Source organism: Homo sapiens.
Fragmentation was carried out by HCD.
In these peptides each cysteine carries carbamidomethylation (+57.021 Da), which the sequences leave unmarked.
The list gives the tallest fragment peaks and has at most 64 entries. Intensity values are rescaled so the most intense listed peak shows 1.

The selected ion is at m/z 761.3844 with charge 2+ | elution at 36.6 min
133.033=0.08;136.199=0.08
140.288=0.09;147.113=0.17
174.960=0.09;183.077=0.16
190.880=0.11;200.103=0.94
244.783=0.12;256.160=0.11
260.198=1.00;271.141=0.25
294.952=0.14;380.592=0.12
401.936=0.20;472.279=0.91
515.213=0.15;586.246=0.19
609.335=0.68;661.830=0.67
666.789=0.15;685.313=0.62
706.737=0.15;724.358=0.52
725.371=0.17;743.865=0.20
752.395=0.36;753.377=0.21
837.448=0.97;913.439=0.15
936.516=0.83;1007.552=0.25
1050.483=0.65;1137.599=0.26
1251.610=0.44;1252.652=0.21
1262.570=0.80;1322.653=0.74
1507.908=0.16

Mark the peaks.
147.113: y1+, 260.198: y2+, 472.279: y4+, 609.335: y5+, 724.358: y6+, 837.448: y7+, 936.516: y8+, 1007.552: y9+, 1251.610: y11+, 1322.653: y12+, 661.830: y12++, 200.103: b2+, 271.141: b3+, 515.213: b5+, 586.246: b6+, 685.313: b7+, 913.439: b9+, 1050.483: b10+, 1262.570: b12+, 183.077: b2-NH3+

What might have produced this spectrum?
AQADEAVLDHPDLK (almost certain, 99%)

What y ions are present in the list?
y1, y2, y4, y5, y6, y7, y8, y9, y11 and y12.